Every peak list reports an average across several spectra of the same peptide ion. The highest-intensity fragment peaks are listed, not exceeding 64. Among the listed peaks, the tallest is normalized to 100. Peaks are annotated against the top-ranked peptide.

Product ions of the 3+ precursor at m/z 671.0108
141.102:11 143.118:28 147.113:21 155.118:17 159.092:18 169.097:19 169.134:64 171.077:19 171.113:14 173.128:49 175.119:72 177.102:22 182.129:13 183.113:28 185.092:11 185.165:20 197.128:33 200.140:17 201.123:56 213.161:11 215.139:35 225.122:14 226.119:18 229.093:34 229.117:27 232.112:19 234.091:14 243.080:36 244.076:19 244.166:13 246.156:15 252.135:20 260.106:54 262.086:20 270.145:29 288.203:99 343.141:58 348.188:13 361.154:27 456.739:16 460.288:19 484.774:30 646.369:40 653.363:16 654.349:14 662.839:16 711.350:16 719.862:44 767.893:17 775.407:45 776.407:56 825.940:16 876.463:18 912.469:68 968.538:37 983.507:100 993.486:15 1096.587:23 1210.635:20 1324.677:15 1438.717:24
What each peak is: 175.119 (y1 +R), 246.156 (y2 +A), 460.288 (y4 +TL), 646.369 (y5 +W), 775.407 (y6 +E), 912.469 (y7 +H), 456.739 (y7(2+)), 983.507 (y8 +A), 1096.587 (y9 +I), 1210.635 (y10 +N), 1324.677 (y11 +N), 662.839 (y11(2+)), 1438.717 (y12 +N), 719.862 (y12(2+)), 776.407 (y13(2+) +I), 825.940 (y14(2+) +V), 876.463 (y15(2+) +T), 260.106 (b2 +VC(cam)), 361.154 (b3 +T), 711.350 (y12-17(2+)), 767.893 (y13-17(2+)), 343.141 (b3-18), 232.112 (a2), 173.128 (TV-28 internal), 183.113 (TV-18 internal), 185.165 (VI-28 internal), 197.128 (TL-18 internal), 201.123 (TV internal), 213.161 (VI internal), 215.139 (TL internal), 229.093 (NN internal), 234.091 (C(cam)T-28 internal), 244.076 (C(cam)T-18 internal), 262.086 (C(cam)T internal), 159.092 (immonium W)
Likeliest peptide: VC(cam)TVINNNIAHEWTLAR
Assignment confidence: firm
Elemental formula: C87H139N27O26S
Theoretical neutral mass: 2010.0105 Da
Matched intensity: 64%
From protein: HTH-type transcriptional regulator GadX (gadX, P37639)
Protein's organism: Escherichia coli

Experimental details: The origin of the sample is Escherichia coli. Peptide fragmentation: HCD.